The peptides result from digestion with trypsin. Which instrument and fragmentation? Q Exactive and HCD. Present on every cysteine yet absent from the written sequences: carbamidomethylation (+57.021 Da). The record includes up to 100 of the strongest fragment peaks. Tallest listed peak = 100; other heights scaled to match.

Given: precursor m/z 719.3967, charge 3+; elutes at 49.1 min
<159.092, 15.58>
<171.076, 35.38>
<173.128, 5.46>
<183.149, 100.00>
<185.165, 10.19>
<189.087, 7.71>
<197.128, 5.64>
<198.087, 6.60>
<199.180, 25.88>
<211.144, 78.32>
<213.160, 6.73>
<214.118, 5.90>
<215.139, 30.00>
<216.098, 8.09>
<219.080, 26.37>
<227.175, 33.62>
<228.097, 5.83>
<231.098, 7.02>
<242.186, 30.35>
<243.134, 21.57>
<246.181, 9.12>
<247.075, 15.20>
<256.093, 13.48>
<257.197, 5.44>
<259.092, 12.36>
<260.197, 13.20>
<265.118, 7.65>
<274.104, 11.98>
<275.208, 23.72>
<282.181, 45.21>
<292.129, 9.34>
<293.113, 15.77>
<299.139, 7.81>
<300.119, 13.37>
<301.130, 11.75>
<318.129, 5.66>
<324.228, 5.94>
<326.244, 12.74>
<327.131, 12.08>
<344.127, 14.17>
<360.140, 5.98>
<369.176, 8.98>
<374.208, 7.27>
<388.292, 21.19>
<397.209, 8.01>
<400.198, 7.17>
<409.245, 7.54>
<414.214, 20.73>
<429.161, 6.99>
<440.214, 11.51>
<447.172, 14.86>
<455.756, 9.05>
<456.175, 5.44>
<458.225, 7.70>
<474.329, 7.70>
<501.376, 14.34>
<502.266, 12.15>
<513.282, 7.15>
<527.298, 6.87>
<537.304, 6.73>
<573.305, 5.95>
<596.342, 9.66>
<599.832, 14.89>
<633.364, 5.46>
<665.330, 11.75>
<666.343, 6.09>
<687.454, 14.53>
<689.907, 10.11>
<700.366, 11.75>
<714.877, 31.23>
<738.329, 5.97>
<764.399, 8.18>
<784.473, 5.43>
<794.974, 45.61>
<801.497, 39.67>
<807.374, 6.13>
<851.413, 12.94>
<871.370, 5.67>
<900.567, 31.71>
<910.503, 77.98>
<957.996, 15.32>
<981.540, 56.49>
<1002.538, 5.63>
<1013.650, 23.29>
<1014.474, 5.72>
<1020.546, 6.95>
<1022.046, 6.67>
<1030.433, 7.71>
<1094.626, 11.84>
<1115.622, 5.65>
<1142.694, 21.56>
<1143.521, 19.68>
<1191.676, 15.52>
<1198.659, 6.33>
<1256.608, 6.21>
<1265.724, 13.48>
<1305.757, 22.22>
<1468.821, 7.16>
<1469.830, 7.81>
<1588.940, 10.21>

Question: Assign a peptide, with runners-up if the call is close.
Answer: {"IKSTEEYYELVNWLLKK": 0.90}

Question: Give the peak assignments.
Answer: {"y2": 275.208, "y3": 388.292, "y4": 501.376, "y5": 687.454, "y6": 801.497, "y7": 900.567, "y8": 1013.650, "y9": 1142.694, "y10": 1305.757, "y11": 1468.821, "y15^2": 957.996, "y16^2": 1022.046, "b2": 242.186, "b7": 851.413, "b8": 1014.474, "b9": 1143.521, "b10": 1256.608, "y2-H2O": 257.197, "y6-NH3": 784.473, "internal STE-H2O": 300.119, "internal STE": 318.129, "internal TEE": 360.140, "internal VNW": 400.198, "internal NWL": 414.214, "internal STEE": 447.172, "internal EYY": 456.175, "internal LVNW": 513.282, "internal NWLL": 527.298, "W immonium": 159.092, "y11 M+1": 1469.830}

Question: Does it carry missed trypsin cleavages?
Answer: The enzyme failed to cut after K2 and K16, giving a count of 2.

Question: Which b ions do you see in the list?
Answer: b2, b7, b8, b9 and b10.